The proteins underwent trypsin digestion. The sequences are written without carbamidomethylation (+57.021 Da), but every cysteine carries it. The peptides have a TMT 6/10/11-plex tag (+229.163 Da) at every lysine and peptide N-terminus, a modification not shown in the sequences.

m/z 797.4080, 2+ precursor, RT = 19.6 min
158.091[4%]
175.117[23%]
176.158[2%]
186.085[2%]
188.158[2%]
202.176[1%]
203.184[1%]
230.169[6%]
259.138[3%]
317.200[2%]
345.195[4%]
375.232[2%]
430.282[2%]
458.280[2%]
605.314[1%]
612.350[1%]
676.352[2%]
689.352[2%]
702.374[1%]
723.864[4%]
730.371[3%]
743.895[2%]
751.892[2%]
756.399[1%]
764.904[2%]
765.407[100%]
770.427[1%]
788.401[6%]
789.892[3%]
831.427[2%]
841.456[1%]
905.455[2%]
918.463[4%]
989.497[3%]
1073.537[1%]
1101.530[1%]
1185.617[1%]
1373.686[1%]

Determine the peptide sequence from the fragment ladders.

The 2+ precursor ion, m/z 797.4080, has neutral mass 1592.801 Da.

With water plus a proton (19.018) as the starting point, the y ladder from the C-terminus reads:
y1 175.117: +156.099 = R
y3 375.232: +200.115 = a mass that would fit L/I + S, or T + V
y 689.352: +314.120 = a mass that would fit Q + W
y 831.427: +142.075 = maybe A + A
y 918.463: +87.036 = S
y 989.497: +71.034 = A
The last y ion falls 604.31 short of MH+, which corresponds to a gap, not read here

b series from the N-terminal end, starting value H+ (1.007):
b1 345.195: +344.188 = D with the terminal +229.16
b2 458.280: +113.085 = L/I
b3 605.314: +147.034 = M(+15.99)
b4 676.352: +71.038 = A
b 905.455: +229.103 = a mass that would fit Q + T

The steps fix DLM[Oxidation]AS{142.075}{314.120}{200.115}R, where a mass stands for residues that they leave open. L stands for leucine or isoleucine, which have the same mass.

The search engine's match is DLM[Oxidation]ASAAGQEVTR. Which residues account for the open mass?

Gap 142.075 -> AA (142.074)
Gap 314.120 -> GQE (314.123)
Gap 200.115 -> VT (200.116)
Total: 1592.803 Da calculated, 1592.801 Da from the precursor.

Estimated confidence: 99%
Peak assignments: y1 +R = 175.117 | y3 +VT = 375.232 | y6 +GQE = 689.352 | y8 +AA = 831.427 | y9 +S = 918.463 | y10 +A = 989.497 | b1 +D = 345.195 | b2 +L = 458.280 | b3 +M[Oxidation] = 605.314 | b4 +A = 676.352 | b7 +SAA = 905.455 | y1-NH3 = 158.091 | y2-NH3 = 259.138 | y12-CH4SO = 1185.617 | b4-CH4SO = 612.350 | b7-CH4SO = 841.456 | a1 = 317.200 | a2 = 430.282 | precursor-CH4SO²⁺ = 765.407 | precursor-H2O²⁺ = 788.401 | tag ion = 230.169